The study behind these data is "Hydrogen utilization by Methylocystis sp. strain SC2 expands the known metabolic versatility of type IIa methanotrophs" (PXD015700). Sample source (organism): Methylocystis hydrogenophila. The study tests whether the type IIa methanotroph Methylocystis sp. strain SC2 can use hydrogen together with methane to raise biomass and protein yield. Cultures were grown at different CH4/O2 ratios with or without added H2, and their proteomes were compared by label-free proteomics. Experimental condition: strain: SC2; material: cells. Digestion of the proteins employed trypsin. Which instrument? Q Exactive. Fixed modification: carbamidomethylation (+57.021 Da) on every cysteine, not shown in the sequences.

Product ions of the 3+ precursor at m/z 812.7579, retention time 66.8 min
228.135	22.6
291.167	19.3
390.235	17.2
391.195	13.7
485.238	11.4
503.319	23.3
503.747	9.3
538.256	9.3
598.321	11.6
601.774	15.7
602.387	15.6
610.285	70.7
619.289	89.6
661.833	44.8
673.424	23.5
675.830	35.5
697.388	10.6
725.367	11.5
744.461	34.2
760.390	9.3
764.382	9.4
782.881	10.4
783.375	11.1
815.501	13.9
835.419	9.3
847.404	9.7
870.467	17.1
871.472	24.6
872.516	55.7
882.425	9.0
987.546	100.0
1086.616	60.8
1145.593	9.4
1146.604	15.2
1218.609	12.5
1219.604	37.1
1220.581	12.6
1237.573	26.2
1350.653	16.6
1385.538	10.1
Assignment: LNYVHHAGNSSGIVDGAAAVLVGSK (near certain)
Error: -1.6 ppm; Explained intensity: 75%; Bond coverage: 17 of 24; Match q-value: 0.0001; Neutral mass: 2435.252 Da
Ions assigned:
228.14,b2
291.17,y3
390.24,y4
391.20,b3
503.32,y5
503.75,b9^2
538.26,b10-H2O^2
602.39,y6
610.29,b12-H2O^2
619.29,b12^2
673.42,y7
675.83,b13^2
725.37,b14^2
744.46,y8
764.38,b6
782.88,b15^2
783.38,b15^2 13C
815.50,y9
835.42,b7
872.52,y10
882.43,b18^2
987.55,y11
1086.62,y12
1145.59,b24^2
1237.57,b12
1350.65,b13